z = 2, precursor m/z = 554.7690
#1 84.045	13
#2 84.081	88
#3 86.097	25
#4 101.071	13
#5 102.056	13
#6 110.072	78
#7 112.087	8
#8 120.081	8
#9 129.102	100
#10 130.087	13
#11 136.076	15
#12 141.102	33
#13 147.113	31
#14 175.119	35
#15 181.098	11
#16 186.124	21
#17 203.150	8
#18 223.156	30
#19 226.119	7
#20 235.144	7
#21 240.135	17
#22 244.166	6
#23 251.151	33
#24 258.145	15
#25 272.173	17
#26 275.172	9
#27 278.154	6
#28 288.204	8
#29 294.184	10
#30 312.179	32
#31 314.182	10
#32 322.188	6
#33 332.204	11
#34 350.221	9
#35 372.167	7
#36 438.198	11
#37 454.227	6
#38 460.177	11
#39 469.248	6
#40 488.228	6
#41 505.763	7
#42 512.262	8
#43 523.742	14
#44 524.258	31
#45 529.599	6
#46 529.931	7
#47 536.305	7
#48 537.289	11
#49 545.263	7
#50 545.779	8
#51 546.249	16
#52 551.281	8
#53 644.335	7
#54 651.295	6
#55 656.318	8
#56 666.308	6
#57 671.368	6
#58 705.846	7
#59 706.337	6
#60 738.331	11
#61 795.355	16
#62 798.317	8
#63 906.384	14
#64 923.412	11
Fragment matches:
129.102	y1-H2O
84.081	imm K-NH3
147.113	y1
186.124	b1
546.249	p-NH3++
795.355	y6
258.145	y2-NH3
906.384	y7-NH3
130.087	y1-NH3
102.056	imm E
101.071	imm Q
84.045	imm E-H2O
923.412	y7
314.182	b2
275.172	y2
120.081	imm F
551.281	y4
666.308	y5
Peptide: [Carbamidomethyl]-KQEDFEQK - possible, 55% / K[Carbamidomethyl]QEDFEQK - unlikely, 35%
From protein: Protein KRI1 homolog (KRI1, Q8N9T8)
Taxon: Homo sapiens
Observed mass: 1107.523 Da

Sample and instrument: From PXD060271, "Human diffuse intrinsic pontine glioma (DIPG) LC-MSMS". The analysed material came from Homo sapiens. Proteins were proteolysed with trypsin. The instrument in this experiment was Q Exactive HF; ions were fragmented by HCD.